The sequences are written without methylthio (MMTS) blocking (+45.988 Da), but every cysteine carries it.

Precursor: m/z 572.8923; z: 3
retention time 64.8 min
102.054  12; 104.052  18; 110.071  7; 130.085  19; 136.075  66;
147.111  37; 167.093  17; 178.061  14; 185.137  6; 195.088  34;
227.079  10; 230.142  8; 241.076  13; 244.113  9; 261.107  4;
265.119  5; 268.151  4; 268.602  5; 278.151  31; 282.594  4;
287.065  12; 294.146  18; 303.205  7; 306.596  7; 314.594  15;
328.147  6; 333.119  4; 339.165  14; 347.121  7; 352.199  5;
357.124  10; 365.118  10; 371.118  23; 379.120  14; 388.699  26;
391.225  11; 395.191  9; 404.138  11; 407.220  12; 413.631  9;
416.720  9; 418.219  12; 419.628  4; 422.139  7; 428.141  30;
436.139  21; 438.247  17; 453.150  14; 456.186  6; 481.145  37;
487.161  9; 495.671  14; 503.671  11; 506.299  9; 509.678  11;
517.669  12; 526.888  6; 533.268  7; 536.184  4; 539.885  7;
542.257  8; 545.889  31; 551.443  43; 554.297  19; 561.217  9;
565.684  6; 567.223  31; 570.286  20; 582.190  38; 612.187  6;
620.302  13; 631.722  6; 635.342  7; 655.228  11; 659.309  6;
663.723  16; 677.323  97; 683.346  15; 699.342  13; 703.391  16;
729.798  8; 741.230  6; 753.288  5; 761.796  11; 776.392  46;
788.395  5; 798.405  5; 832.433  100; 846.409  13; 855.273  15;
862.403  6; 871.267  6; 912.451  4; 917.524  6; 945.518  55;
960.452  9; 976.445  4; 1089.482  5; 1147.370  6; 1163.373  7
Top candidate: GHCHM[+15.9949]ENYEYLMK 0.99
Modified residues: oxidation on M5
Bond coverage: 10 of 12
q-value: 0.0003
Source protein: ShKT domain-containing protein (HPBE_LOCUS3711, A0A183FC18)
Residues: 40-52
Organism: Heligmosomoides polygyrus
Stretches of unproven order: G1-H2, C3-H4
Peak assignments: 147.111 -> y1, 278.151 -> y2, 554.297 -> y4, 683.346 -> y5, 846.409 -> y6, 960.452 -> y7, 761.796 -> y11²⁺, 195.088 -> b2, 481.145 -> b4, 241.076 -> b4²⁺, 314.594 -> b5²⁺, 871.267 -> b7, 436.139 -> b7²⁺, 517.669 -> b8²⁺, 1163.373 -> b9, 582.190 -> b9²⁺, 663.723 -> b10²⁺, 130.085 -> y1-NH3, 729.798 -> y11-CH4SO²⁺, 753.288 -> y11-NH3²⁺, 167.093 -> a2, 453.150 -> a4, 567.223 -> precursor-NH3³⁺, 102.054 -> imm E, 104.052 -> imm M, 110.071 -> imm H, 136.075 -> imm Y

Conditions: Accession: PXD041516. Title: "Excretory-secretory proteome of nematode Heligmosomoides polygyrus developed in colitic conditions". Species of origin: Heligmosomoides polygyrus bakeri. Conditions of this sample: material: excretory-secretory products; time: L4 stage (6 days post infection). The sample was digested using trypsin. Mass spectrometer: LTQ Orbitrap Elite.